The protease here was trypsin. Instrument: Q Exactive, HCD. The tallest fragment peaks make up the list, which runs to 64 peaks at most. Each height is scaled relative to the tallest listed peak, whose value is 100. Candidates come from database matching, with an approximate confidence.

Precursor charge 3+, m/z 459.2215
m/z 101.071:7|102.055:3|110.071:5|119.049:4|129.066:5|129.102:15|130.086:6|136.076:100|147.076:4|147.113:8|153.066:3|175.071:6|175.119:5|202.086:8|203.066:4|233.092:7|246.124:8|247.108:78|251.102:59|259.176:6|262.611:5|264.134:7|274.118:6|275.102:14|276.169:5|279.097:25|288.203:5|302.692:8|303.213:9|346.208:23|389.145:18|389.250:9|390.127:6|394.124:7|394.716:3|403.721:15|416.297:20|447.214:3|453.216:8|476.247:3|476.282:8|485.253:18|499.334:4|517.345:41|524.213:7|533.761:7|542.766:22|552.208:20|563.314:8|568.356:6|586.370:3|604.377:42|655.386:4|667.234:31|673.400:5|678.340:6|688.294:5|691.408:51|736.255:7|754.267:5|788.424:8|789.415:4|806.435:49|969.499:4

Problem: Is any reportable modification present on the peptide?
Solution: No.

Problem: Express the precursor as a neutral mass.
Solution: M = (m/z − 1.00728) × 3 = 1374.643 Da.

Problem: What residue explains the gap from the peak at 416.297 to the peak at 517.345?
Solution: A difference of 101.048 is observed; it matches threonine (T), residue mass 101.048.

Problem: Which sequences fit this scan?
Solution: QYDYDSSTIRK - near certain, 99%

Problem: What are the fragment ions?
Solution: {"147.113": "y1+", "303.213": "y2+", "416.297": "y3+", "517.345": "y4+", "259.176": "y4++", "604.377": "y5+", "302.692": "y5++", "691.408": "y6+", "346.208": "y6++", "806.435": "y7+", "403.721": "y7++", "969.499": "y8+", "485.253": "y8++", "542.766": "y9++", "129.102": "y1-H2O+", "130.086": "y1-NH3+", "499.334": "y4-H2O+", "586.370": "y5-H2O+", "673.400": "y6-H2O+", "788.424": "y7-H2O+", "789.415": "y7-NH3+", "394.716": "y7-H2O++", "476.247": "y8-H2O++", "533.761": "y9-H2O++", "274.118": "b2-H2O+", "275.102": "b2-NH3+", "389.145": "b3-H2O+", "390.127": "b3-NH3+", "552.208": "b4-H2O+", "667.234": "b5-H2O+", "754.267": "b6-H2O+", "101.071": "a1+", "264.134": "a2+", "453.216": "prec-H2O+++", "147.076": "int(SS-CO)", "175.071": "int(SS)", "203.066": "int(DS)", "251.102": "int(YD-CO)", "279.097": "int(YD)", "394.124": "int(DYD)", "136.076": "imm Y"}

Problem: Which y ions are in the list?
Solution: y1, y2, y3, y4, y5, y6, y7, y8 and y9.

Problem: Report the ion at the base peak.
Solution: The peak at m/z 136.076 is assigned to imm Y, which represents the immonium ion of tyrosine.

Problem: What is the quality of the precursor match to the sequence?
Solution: Calculation gives m/z 459.2211, hence an error of +0.8 ppm.

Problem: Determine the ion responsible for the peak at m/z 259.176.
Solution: m/z 259.176 is labelled y4++, which refers to the last 4 residues (TIRK), charge 2+.